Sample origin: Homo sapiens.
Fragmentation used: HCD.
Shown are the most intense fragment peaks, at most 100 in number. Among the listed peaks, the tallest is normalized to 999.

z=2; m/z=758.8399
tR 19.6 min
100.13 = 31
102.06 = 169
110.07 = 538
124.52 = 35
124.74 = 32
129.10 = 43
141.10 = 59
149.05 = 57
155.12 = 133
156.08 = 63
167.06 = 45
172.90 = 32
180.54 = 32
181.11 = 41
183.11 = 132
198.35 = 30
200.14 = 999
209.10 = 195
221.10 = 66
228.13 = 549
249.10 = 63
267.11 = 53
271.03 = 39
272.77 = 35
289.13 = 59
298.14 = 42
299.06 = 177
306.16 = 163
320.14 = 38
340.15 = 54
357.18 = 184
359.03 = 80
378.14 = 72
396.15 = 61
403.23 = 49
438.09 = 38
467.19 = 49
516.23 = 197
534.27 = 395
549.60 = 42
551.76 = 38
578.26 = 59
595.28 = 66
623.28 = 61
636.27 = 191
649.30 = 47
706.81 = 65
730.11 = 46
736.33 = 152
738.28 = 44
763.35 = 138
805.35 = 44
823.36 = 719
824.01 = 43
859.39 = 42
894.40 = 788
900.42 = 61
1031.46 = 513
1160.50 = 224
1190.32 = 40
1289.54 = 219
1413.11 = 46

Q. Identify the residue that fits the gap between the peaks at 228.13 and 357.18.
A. Subtraction gives 129.05, which matches the residue mass of glutamate (E) (129.04).

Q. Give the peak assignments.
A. 102.06 Imm-E, 110.07 Imm-H, 181.11 HA-CO internal, 200.14 a2, 209.10 HA internal, 228.13 b2, 249.10 EH-H2O internal, 267.11 EH internal, 289.13 y2-NH3, 306.16 y2, 340.15 b3-NH3, 357.18 b3, 378.14 EEH-H2O internal, 396.15 EEH internal, 467.19 EEHA internal, 516.23 y9++, 534.27 y4, 595.28 a5, 623.28 b5, 636.27 y11-H2O++, 649.30 y5, 736.33 y6, 805.35 y7-H2O, 823.36 y7, 894.40 y8, 1031.46 y9, 1160.50 y10, 1289.54 y11

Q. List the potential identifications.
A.
  NIEEHASSDVERM, 0.99

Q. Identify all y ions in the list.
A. y2, y4, y5, y6, y7, y8, y9, y10 and y11.

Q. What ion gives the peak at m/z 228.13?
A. Assignment for m/z 228.13: b2, i.e. the first 2 residues (NI), charge 1+.

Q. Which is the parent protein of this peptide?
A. Ras-related protein Rab-8B (RAB8B, Q92930), residues 105 to 117.